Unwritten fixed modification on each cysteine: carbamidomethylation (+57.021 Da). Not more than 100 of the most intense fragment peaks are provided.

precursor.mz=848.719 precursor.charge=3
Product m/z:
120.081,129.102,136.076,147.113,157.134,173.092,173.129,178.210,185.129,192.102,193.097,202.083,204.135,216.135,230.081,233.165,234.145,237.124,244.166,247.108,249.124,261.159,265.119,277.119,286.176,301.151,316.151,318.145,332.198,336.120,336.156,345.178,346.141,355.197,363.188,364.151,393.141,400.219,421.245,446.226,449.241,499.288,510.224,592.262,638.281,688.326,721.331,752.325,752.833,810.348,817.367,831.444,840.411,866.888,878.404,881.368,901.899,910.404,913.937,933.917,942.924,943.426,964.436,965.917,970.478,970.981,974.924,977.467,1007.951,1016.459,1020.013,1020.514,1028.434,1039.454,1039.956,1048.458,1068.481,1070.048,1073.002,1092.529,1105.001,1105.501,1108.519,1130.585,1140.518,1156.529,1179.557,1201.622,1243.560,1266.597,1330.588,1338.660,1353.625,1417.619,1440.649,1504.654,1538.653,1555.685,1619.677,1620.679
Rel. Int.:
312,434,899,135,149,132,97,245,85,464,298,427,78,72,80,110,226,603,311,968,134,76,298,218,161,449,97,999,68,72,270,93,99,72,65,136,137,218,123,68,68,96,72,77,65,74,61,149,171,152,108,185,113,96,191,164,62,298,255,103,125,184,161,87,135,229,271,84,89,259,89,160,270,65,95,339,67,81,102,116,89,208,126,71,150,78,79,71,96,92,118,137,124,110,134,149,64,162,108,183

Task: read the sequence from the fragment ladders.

The precursor is at m/z 848.719, its charge is 3+, and its neutral mass is 2543.135 Da.

y fragments, read from the C-terminus, starting with one water and one proton (19.018):
y1 147.113: +128.095 = K
y2 234.145: +87.032 = S
y3 363.188: +129.043 = E
y4 510.224: +147.036 = M(+15.99)
y5 638.281: +128.057 = Q
y6 752.325: +114.044 = N
y7 881.368: +129.043 = E
y8 1028.434: +147.066 = F
y9 1156.529: +128.095 = K
y10 1243.560: +87.031 = S
y11 1330.588: +87.028 = S
y12 1417.619: +87.031 = S
y13 1504.654: +87.035 = S
y14 1619.677: +115.023 = D
Whole peptide (MH+) minus the last y ion: 924.47 = a stretch of undetermined residues

We read the b series from the N-terminus, starting from a proton (1.007):
b2 265.119: +264.112 = tentatively T + Y, order unknown
b3 336.156: +71.037 = A
b4 449.241: +113.085 = L/I

b 449.241 plus y 1619.677 differs from the neutral mass plus two protons by 476.23 = a stretch of undetermined residues

Result: [gap 264.112]AL[gap 476.23]DSSSSKFENQM[Oxidation]ESK, incomplete where a mass is shown. Mass does not tell L from I, so L stands for either.

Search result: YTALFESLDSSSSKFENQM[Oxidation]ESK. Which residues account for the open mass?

YT accounts for the 264.112 gap (calc. 264.111).
FESL accounts for the 476.23 gap (calc. 476.227).
The peptide's calculated mass is 2543.137 Da.

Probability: 0.99
Peak labels: imm F 120.081; y1-H2O 129.102; imm Y 136.076; y1 147.113; int. AL-CO 157.134; y3-H2O++ 173.092; int. AL 185.129; y2-H2O 216.135; int. LF-CO 233.165; y2 234.145; a2 237.124; b2-H2O 247.108; int. FE-CO 249.124; int. LF 261.159; b2 265.119; int. FE 277.119; int. TAL 286.176; int. SLD 316.151; b3-H2O 318.145; int. ALF 332.198; b3 336.156; y3-H2O 345.178; int. FES-H2O 346.141; y3 363.188; int. FES 364.151; a4 421.245; y4-CH4SO 446.226; b4 449.241; y4 510.224; y5 638.281; y6-CH4SO 688.326; y6 752.325; y13++ 752.833; y14++ 810.348; y7-CH4SO 817.367; y15++ 866.888; y16-CH4SO++ 878.404; y7 881.368; y16-NH3++ 901.899; y16++ 910.404; y17-CH4SO++ 942.924; y17-CH4SO++ M+1 943.426; y8-CH4SO 964.436; y17-H2O++ 965.917; y17++ 974.924; y18-CH4SO++ 1016.459; y8 1028.434; y18-H2O++ 1039.454; y18-NH3++ 1039.956; y18++ 1048.458; y19-CH4SO++ 1073.002; y9-CH4SO 1092.529; y19++ 1105.001; y19++ M+1 1105.501; y20-CH4SO++ 1108.519; y20++ 1140.518; y9 1156.529; y10-CH4SO 1179.557; y10 1243.560; y11-CH4SO 1266.597; y11 1330.588; y12-CH4SO 1353.625; y12 1417.619; y13-CH4SO 1440.649; y13 1504.654; y14-CH4SO 1555.685; y14 1619.677; y14 M+1 1620.679